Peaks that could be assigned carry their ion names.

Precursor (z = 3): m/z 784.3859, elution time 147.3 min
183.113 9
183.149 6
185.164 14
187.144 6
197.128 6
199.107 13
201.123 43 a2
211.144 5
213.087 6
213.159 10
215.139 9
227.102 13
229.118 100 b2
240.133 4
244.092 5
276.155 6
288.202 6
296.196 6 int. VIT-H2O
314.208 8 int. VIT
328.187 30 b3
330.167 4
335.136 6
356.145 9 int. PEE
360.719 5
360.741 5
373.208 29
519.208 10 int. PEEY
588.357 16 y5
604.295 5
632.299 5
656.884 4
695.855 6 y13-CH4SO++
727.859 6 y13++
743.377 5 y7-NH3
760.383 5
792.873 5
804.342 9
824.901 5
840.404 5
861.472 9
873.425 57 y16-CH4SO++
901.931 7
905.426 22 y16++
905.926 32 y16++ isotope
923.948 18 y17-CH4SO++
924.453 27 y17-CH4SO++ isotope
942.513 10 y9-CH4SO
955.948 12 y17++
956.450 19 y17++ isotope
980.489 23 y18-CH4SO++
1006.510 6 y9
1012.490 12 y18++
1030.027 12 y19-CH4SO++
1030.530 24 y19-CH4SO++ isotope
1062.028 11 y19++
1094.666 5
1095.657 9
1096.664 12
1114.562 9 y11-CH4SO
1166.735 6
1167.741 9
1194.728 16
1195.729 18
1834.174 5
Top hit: VEVITPEEYLGDVM[Oxidation]GDLSGRR (prob. 90%)
Monoisotopic mass: 2350.1475 Da
Share of listed intensity explained: 64%
Bonds covered: 7 of 20
Protein: Elongation factor G (fusA-1, Q8KAG9)
Protein positions: 615-635
Taxon: Chlorobaculum tepidum
Observed mass: 2350.136 Da

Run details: The sample under study is from Chlorobaculum tepidum TLS. The protein sample was treated with trypsin for digestion. Fragmentation | HCD.